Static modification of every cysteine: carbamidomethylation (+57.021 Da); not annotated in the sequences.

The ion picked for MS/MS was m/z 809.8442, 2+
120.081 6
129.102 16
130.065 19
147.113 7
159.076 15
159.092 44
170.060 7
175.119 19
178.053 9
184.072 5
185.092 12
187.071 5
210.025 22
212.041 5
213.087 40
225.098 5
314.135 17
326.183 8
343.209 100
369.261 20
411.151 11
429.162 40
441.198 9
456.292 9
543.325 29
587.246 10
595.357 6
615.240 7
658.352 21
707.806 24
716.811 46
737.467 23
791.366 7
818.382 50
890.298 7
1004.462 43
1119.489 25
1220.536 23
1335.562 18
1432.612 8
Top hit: DAPDTDWCDSIPAR, near certain, 99%
PTMs: only the fixed ones
Molecular formula: C67H99N19O26S
Precursor error: +0.6 ppm
Intensity explained: 76%
Bonds covered: 11 of 13
From protein: Zona pellucida sperm-binding protein 4 (ZP4, Q12836)
Protein's organism: Homo sapiens
Measured neutral mass: 1617.674 Da
Stretches of unproven order: D1-A2, P12-A13
Fragment matches: 159.076 (a2) | 159.092 (Imm-W) | 175.119 (y1) | 185.092 (internal PD-CO) | 187.071 (b2) | 213.087 (internal PD) | 314.135 (internal PDT) | 326.183 (y3-NH3) | 343.209 (y3) | 429.162 (internal PDTD) | 456.292 (y4) | 543.325 (y5) | 615.240 (internal PDTDW) | 658.352 (y6) | 707.806 (y12-H2O(2+)) | 716.811 (y12(2+)) | 818.382 (y7) | 1004.462 (y8) | 1119.489 (y9) | 1220.536 (y10) | 1335.562 (y11) | 1432.612 (y12)

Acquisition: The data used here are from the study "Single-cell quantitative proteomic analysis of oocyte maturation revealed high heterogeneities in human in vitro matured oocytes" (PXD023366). Source organism: Homo sapiens. Protein digestion was performed with trypsin. The instrument was Q Exactive HF, and the fragmentation method was HCD.